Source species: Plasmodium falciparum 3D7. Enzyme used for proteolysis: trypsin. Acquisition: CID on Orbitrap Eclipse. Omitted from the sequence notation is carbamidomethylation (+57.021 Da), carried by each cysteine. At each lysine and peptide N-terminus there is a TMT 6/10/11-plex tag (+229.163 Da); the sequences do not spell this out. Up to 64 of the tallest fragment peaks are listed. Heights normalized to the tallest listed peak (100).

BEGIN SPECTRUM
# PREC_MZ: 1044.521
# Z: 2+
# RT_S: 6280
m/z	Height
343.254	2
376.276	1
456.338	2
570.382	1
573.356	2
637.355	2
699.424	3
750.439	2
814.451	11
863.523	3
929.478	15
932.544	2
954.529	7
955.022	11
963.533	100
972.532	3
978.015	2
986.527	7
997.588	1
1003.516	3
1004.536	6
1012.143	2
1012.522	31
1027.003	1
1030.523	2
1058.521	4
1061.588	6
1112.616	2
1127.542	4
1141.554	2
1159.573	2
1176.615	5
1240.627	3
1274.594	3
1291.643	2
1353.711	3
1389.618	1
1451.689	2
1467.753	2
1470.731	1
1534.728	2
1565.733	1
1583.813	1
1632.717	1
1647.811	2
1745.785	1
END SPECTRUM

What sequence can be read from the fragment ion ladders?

The 2+ precursor ion, m/z 1044.521, has neutral mass 2087.027 Da.

y series, reading in from the C-terminus, initial value water plus a proton (19.018):
y1 376.276: +357.258 = K(+229.16)
y3 637.355: +261.079 = a gap (could be C(+57.02) + T, or M(+15.99) + N, in either order)
y4 750.439: +113.084 = L/I
y5 863.523: +113.084 = L/I
y6 1030.523: +167.000 = S(+79.97)
y7 1159.573: +129.050 = E
y8 1274.594: +115.021 = D
y9 1389.618: +115.024 = D
y11 1632.717: +243.099 = a gap (could be D + Q, or E + N, or G + W, in either order)
y12 1745.785: +113.068 = L/I
Remaining mass between the last y ion and MH+: 342.25 = L/I with the terminal +229.16

Series: b; read from: N-terminus; start: a proton (1.007):
b1 343.254: +342.247 = L/I with the terminal +229.16
b2 456.338: +113.084 = L/I
b3 570.382: +114.044 = N
b4 699.424: +129.042 = E
b5 814.451: +115.027 = D
b6 929.478: +115.027 = D
b7 1058.521: +129.043 = E
b(n) 1451.689: +393.168 = an unread stretch
b(n) 1565.733: +114.044 = N
From the last b ion to the whole peptide (MH+, less water): 504.29 = a gap (could be K(+229.16) + M(+15.99), in either order)

Given the precursor mass, the b ion at 1565.733 and the y ion at 376.276 break bonds that are 147.03 apart: M(+15.99)

Sequence matched: IINEDDES[+79.9663]LLNM[+15.9949]K (theoretical mass 2087.026 Da). The masses do not tell L from I, so that choice is not read from the ladders.

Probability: 99%
Labelled peaks: 343.254 -> b(1) | 376.276 -> y(1) | 456.338 -> b(2) | 570.382 -> b(3) | 573.356 -> y(3)-CH4SO | 637.355 -> y(3) | 699.424 -> b(4) | 750.439 -> y(4) | 814.451 -> b(5) | 863.523 -> y(5) | 929.478 -> b(6) | 932.544 -> y(6)-H3PO4 | 1012.522 -> precursor-CH4SO++ | 1030.523 -> y(6) | 1058.521 -> b(7) | 1061.588 -> y(7)-H3PO4 | 1127.542 -> b(8)-H3PO4 | 1141.554 -> y(7)-H2O | 1159.573 -> y(7) | 1176.615 -> y(8)-H3PO4 | 1240.627 -> b(9)-H3PO4 | 1274.594 -> y(8) | 1291.643 -> y(9)-H3PO4 | 1353.711 -> b(10)-H3PO4 | 1389.618 -> y(9) | 1451.689 -> b(10) | 1467.753 -> b(11)-H3PO4 | 1534.728 -> y(11)-H3PO4 | 1565.733 -> b(11) | 1632.717 -> y(11) | 1647.811 -> y(12)-H3PO4 | 1745.785 -> y(12)